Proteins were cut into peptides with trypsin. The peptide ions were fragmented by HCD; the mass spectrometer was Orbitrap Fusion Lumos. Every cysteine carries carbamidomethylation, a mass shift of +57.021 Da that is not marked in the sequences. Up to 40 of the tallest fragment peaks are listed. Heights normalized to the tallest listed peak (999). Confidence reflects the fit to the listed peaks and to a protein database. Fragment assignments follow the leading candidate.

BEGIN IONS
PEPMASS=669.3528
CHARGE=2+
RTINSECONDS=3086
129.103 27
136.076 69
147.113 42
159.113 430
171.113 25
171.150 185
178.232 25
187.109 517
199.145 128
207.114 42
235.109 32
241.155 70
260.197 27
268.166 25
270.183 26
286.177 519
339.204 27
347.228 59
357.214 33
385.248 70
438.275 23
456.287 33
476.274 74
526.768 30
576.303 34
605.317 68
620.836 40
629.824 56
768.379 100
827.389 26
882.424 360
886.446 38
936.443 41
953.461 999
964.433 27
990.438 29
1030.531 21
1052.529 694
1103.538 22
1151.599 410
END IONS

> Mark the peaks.
y1+ +K 147.113 | y2+ +I 260.197 | y3+ +S 347.228 | y4+ +E 476.274 | y5+ +E 605.317 | y6+ +Y 768.379 | y7+ +N 882.424 | y8+ +A 953.461 | y9+ +V 1052.529 | y9++ 526.768 | y10+ +V 1151.599 | y10++ 576.303 | b2+ +SV 187.109 | b3+ +V 286.177 | b4+ +V 385.248 | b5+ +A 456.287 | y1-H2O+ 129.103 | y8-NH3+ 936.443 | b3-H2O+ 268.166 | b5-H2O+ 438.275 | a2+ 159.113 | internal VA 171.113 | internal VV-CO 171.150 | internal VV 199.145 | internal VVA 270.183 | Y immonium 136.076

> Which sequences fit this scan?
SVVVANYEESIK 0.99

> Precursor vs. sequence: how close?
m/z (calc) = 669.3510; error = +2.7 ppm.

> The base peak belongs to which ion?
The peak at m/z 953.461 is the ion y8+, which here means the last 8 residues (ANYEESIK), charge 1+.

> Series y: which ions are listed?
y1, y2, y3, y4, y5, y6, y7, y8, y9 and y10.

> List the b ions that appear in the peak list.
b2, b3, b4 and b5.